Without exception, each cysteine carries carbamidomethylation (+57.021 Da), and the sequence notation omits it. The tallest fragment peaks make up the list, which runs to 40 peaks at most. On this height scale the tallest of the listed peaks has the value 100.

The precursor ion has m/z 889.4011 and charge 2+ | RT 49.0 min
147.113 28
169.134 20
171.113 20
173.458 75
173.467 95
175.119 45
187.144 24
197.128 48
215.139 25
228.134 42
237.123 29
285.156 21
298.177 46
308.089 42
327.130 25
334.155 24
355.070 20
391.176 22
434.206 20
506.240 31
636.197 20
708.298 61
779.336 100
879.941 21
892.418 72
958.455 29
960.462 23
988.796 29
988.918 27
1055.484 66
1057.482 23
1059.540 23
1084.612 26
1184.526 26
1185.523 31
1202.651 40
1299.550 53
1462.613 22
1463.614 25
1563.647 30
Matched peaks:
175.119  y1
506.240  y4
708.298  y6
779.336  y7
892.418  y8
1055.484  y9
1184.526  y10
1299.550  y11
1462.613  y12
215.139  b2
197.128  b2-H2O
298.177  b3-H2O
187.144  a2
1185.523  y10 iso1
1463.614  y12 iso1
Suggested sequence: ITTYDEYLASDEMAR
Estimated probability: 0.99
Theoretical neutral mass: 1776.7876 Da
Mass error: +0.0 ppm
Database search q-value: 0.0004
Measured neutral mass: 1776.788 Da
Residues whose order the peaks leave open: I1-T2, S10-D11, E12-A14

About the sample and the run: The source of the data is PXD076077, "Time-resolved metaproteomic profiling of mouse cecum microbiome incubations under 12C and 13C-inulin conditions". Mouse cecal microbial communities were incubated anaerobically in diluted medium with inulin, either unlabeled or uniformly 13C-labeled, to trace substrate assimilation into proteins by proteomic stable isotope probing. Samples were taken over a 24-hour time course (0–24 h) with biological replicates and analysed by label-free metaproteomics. For digestion, trypsin was used. The fragmentation method was HCD, and the measurements were made on Orbitrap Fusion.